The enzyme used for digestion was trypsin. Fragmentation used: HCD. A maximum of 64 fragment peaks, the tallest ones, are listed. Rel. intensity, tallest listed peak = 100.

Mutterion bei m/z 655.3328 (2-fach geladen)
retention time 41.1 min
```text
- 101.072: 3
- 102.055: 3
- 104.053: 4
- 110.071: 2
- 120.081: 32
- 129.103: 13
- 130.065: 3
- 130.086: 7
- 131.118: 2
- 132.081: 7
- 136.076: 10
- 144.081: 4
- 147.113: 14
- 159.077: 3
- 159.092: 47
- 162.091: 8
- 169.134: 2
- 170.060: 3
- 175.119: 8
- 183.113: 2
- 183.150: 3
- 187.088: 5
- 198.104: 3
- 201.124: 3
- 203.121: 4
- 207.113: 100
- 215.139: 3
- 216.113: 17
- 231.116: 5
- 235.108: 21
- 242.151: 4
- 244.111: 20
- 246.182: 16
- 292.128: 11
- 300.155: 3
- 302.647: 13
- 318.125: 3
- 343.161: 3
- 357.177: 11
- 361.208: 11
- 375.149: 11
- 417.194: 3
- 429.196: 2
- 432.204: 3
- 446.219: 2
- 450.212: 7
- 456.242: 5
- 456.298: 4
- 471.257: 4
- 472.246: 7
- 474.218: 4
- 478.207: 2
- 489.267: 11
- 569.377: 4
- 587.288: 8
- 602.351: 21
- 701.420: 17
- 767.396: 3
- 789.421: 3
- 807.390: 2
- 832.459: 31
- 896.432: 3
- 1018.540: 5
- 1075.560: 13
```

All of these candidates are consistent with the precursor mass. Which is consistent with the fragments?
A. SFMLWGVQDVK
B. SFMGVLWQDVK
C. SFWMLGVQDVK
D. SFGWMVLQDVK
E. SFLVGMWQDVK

Answer: D
b and y ions matched in the spectrum: 6 for A, 6 for B, 6 for C, 12 for D and 7 for E.

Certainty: almost certain
Peaks accounted for: 101.072 (Q immonium) | 104.053 (M immonium) | 120.081 (F immonium) | 129.103 (y1-H2O) | 130.086 (y1-NH3) | 147.113 (y1) | 159.092 (W immonium) | 203.121 (int(MV-CO)) | 207.113 (a2) | 216.113 (int(GW-CO)) | 231.116 (int(MV)) | 235.108 (b2) | 242.151 (int(LQ)) | 244.111 (int(GW)) | 246.182 (y2) | 292.128 (b3) | 318.125 (int(WM)) | 343.161 (int(QDV)) | 357.177 (int(LQD)) | 361.208 (y3) | 375.149 (int(GWM)) | 417.194 (int(WMV)) | 450.212 (a4) | 471.257 (y4-H2O) | 474.218 (int(GWMV)) | 478.207 (b4) | 489.267 (y4) | 602.351 (y5) | 701.420 (y6) | 832.459 (y7) | 1018.540 (y8) | 1075.560 (y9)